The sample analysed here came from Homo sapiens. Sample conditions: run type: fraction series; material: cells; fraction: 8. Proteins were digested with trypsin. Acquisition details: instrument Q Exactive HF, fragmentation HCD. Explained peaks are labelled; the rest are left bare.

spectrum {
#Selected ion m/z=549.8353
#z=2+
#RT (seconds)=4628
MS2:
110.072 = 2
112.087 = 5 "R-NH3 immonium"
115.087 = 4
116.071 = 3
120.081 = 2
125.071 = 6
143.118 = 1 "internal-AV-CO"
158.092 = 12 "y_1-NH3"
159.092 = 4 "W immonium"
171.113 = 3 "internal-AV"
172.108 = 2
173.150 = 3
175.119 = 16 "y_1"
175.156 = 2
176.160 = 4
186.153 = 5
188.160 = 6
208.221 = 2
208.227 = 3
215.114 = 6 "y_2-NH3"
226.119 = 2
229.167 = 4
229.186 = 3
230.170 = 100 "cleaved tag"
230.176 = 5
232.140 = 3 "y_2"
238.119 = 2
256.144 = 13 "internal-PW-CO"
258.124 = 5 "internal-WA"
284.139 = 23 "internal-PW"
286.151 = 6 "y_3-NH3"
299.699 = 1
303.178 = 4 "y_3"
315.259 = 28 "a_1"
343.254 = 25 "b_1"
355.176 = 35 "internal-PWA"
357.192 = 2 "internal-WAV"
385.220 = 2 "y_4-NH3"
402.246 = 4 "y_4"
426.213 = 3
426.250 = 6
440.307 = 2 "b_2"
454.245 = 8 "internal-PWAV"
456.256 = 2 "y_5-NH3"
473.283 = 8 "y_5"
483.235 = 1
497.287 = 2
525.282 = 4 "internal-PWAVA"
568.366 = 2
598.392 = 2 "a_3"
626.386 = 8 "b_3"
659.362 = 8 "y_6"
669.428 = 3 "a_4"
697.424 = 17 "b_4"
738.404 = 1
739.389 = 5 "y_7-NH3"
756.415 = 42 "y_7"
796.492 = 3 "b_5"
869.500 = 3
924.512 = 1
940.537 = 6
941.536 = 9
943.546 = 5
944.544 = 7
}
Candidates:
1. (+229.16)-LPWAVAGR 99%
Mods: a TMT 6/10/11-plex tag on the N-terminus
Molecular formula: C49[13C]4H84N13[15N]O11
Calculated monoisotopic mass: 1097.6549 Da
Bond coverage: 7 of 7
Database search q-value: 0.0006
Protein match: Saccharopine dehydrogenase-like oxidoreductase (SCCPDH, Q8NBX0)
Location: 40-47
Protein's organism: Homo sapiens
Precursor neutral mass: 1097.656 Da
Order taken from the database: none